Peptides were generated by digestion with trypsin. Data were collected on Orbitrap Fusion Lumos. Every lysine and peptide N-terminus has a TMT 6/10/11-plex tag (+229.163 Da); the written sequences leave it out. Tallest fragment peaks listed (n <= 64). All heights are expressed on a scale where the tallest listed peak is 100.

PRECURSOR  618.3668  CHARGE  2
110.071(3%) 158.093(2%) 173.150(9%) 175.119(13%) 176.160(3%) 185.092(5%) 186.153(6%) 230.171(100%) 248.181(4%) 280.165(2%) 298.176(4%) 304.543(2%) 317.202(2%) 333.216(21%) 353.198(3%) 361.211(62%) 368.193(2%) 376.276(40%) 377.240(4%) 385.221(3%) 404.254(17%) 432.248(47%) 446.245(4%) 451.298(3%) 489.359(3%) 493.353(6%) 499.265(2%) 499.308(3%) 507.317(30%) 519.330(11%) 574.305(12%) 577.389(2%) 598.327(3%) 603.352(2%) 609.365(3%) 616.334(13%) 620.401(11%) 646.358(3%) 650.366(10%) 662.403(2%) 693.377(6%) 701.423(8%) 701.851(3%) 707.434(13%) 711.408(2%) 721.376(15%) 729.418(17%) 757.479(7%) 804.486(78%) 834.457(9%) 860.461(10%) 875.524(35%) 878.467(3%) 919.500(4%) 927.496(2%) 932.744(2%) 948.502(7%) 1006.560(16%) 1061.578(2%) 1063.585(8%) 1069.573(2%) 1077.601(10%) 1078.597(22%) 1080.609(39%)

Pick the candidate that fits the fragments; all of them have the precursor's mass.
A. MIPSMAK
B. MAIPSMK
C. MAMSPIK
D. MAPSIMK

Option D, MAPSIMK. The matched b and y ions number 4 for A, 8 for B, 7 for C and 11 for D.

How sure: high, 99%
What each peak is: 185.092 [int(PS)], 230.171 [cleaved tag], 280.165 [int(PSI-H2O)], 298.176 [int(PSI)], 333.216 [a1], 361.211 [b1], 376.276 [y1], 404.254 [a2], 432.248 [b2], 507.317 [y2], 598.327 [b4-H2O], 609.365 [p-H2O 2+], 616.334 [b4], 620.401 [y3], 701.423 [a5], 707.434 [y4], 711.408 [b5-H2O], 729.418 [b5], 804.486 [y5], 860.461 [b6], 875.524 [y6]